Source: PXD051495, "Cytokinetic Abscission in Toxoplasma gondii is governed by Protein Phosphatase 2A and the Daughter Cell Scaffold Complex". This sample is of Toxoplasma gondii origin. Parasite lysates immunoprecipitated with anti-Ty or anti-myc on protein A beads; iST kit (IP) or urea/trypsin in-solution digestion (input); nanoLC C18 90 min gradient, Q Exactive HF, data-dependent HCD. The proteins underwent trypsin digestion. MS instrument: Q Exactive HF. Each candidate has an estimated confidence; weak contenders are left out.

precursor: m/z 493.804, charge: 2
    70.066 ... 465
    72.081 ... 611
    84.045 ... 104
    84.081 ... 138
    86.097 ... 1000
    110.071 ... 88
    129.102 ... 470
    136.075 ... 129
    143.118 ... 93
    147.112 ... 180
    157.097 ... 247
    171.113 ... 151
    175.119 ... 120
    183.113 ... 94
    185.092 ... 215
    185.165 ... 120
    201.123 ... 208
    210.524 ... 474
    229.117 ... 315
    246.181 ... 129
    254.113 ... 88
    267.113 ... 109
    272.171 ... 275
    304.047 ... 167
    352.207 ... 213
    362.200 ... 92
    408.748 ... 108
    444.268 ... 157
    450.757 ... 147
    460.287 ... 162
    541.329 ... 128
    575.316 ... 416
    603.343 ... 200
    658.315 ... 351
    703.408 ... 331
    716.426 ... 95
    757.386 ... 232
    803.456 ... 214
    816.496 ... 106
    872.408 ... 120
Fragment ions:
m/z 175.12: y1+
m/z 460.29: y4+
m/z 575.32: y5+
m/z 703.41: y6+
m/z 352.21: y6++
m/z 816.50: y7+
m/z 408.75: y7++
m/z 444.27: y8++
m/z 171.11: b2+
m/z 143.12: a2+
m/z 72.08: imm. V
m/z 84.08: imm. K-NH3
m/z 86.10: imm. L/I
Top hit: VAIKDITAR
Assignment confidence: confident
Molecular formula: C43H79N13O13
Theoretical neutral mass: 985.5920 Da
Share of listed intensity explained: 40%
Bonds covered: 6 of 8
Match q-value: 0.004
Source protein: Enolase 2 (ENO2, Q9BPL7)
Position in protein: 2-10
Taxon: Toxoplasma gondii
Residues the ladder does not order: I6-A8
Likely interfering peptide: SPSLLQSGAK/2 at m/z 494.28, with y1+ 147.11, b2+ 185.09, y4+ 362.20, y6+ 603.34, y7+ 716.43, y8+ 803.46